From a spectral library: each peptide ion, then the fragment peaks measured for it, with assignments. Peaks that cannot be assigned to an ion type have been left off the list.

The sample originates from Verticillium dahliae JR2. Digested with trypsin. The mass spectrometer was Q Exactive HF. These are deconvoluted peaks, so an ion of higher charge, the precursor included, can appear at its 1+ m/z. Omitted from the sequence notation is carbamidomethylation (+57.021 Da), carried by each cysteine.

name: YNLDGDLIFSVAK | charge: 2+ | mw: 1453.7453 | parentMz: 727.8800
120.0811   8% = imm(F)
129.1024   6% = y1-H2O
130.0865   2% = y1-NH3
136.0757   100% = imm(Y)
147.1125   7% = y1
200.1391   14% = y2-H2O
201.1226   4% = y2-NH3
218.1500   15% = y2
227.1757   2% = int LI
228.1343   6% = int NL
229.1182   5% = int LD
250.1191   11% = a2
261.0866   24% = b2-NH3
278.1135   87% = b2
286.1393   6% = int LDG
288.0815   4% = int DGD
317.2179   7% = y3
342.2029   4% = int DLI
343.1604   1% = int NLD
374.1716   2% = b3-NH3
391.1970   2% = b3
399.2215   2% = int GDLI
401.1651   9% = int LDGD
404.2497   20% = y4
489.1999   2% = b4-NH3
551.3201   29% = y5
664.4074   10% = y6
777.4875   13% = y7
892.5099   2% = y8
949.5358   30% = y9
1064.5599   36% = y10
1177.6461   29% = y11
1291.6901   2% = y12
Posterior probability: 99%